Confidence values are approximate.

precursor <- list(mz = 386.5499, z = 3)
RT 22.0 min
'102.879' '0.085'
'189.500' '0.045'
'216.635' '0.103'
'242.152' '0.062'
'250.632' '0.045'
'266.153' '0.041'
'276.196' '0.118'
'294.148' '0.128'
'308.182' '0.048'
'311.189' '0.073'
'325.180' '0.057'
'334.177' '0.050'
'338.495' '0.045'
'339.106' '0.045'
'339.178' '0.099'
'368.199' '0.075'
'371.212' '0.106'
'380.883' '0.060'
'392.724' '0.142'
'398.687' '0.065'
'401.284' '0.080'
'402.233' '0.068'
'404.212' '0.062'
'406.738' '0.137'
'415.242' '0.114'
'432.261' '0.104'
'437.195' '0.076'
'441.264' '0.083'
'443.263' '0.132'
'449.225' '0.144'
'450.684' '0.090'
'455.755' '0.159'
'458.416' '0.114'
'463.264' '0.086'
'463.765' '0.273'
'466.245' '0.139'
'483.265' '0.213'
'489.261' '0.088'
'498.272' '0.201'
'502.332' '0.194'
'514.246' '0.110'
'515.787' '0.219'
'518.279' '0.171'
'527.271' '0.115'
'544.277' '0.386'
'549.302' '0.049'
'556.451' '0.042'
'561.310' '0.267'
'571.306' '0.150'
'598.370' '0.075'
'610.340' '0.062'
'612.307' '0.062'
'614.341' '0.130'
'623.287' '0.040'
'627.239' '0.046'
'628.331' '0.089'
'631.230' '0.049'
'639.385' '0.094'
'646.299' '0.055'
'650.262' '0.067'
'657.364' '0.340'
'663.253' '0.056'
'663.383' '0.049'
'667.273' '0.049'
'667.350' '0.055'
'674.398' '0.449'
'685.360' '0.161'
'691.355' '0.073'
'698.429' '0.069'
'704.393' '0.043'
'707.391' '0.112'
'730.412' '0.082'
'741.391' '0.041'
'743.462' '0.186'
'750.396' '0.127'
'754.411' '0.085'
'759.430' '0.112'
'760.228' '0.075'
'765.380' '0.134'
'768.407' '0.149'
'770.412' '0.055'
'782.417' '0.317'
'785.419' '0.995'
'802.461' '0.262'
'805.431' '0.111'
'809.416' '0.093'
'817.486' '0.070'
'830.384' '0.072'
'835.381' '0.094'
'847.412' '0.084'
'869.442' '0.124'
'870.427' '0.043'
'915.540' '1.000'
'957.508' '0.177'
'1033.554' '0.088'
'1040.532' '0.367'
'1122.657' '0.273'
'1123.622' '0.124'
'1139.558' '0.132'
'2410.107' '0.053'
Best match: QNLQLETRR, 99%
Mods: none | Precursor error: -2.9 ppm | Backbone bonds with an ion: 5 of 8 | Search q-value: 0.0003 | From protein: Periplakin (PPL, O60437) | Residues: 1573-1581 | Protein's organism: Homo sapiens | Measured neutral mass: 1156.628 Da | Residues the ladder does not order: Q1-N2, T7-R9
Labelled peaks: 915.540 y7 | 785.419 y6-NH3 | 674.398 y5 | 544.277 y4-NH3 | 657.364 y5-NH3 | 561.310 y4 | 802.461 y6 | 483.265 b8-H2O++ | 392.724 y6-H2O++ | 466.245 b4-H2O | 415.242 y3-NH3 | 432.261 y3 | 216.635 y3++ | 809.416 b7-H2O | 380.883 p-NH3+++

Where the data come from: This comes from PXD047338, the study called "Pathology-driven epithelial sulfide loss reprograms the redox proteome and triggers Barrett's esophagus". The biological material was derived from Homo sapiens. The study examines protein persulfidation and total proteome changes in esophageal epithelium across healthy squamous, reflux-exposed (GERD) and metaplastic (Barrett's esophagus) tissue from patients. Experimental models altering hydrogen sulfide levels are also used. Sample details: material: esophageal biopsy. Proteins were subjected to digestion with trypsin. Measured on timsTOF Pro 2.